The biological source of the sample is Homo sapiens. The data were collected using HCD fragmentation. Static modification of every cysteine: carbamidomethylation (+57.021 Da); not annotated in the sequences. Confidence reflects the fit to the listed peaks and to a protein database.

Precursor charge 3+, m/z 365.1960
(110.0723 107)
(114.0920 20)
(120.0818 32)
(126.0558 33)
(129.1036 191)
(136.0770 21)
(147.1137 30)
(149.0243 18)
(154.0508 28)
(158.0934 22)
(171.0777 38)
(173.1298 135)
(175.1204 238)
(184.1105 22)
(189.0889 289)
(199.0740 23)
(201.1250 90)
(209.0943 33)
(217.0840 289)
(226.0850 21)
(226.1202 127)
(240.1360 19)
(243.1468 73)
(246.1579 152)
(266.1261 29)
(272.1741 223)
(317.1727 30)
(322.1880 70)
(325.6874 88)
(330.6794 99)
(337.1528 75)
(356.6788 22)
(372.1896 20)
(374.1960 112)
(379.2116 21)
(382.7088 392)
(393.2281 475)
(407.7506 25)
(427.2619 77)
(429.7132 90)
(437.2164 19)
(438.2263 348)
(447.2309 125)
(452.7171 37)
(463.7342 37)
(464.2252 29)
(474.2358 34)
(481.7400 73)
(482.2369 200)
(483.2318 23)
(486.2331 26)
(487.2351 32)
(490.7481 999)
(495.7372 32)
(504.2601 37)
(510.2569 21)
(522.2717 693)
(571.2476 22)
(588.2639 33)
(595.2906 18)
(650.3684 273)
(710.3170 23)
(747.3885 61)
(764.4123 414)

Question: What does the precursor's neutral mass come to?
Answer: 1092.566 Da, from (m/z − 1.00728) × 3.

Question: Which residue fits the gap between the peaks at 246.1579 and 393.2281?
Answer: They sit 147.0702 apart, and that matches phenylalanine (F) (residue mass 147.0684).

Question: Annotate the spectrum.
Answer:
- 175.1204: y1 +R
- 246.1579: y2 +A
- 393.2281: y3 +F
- 522.2717: y4 +E
- 650.3684: y5 +K
- 325.6874: y5²⁺
- 764.4123: y6 +N
- 382.7088: y6²⁺
- 447.2309: y7²⁺ +E
- 490.7481: y8²⁺ +S
- 201.1250: b2 +LS
- 158.0934: y1-NH3
- 504.2601: y4-H2O
- 317.1727: y5-NH3²⁺
- 747.3885: y6-NH3
- 374.1960: y6-NH3²⁺
- 438.2263: y7-H2O²⁺
- 481.7400: y8-H2O²⁺
- 482.2369: y8-NH3²⁺
- 173.1298: a2
- 189.0889: int(SE-CO)
- 199.0740: int(SE-H2O)
- 217.0840: int(SE)
- 243.1468: int(NK)
- 372.1896: int(ENK)
- 120.0818: imm F

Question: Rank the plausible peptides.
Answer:
- LSENKEFAR, 0.99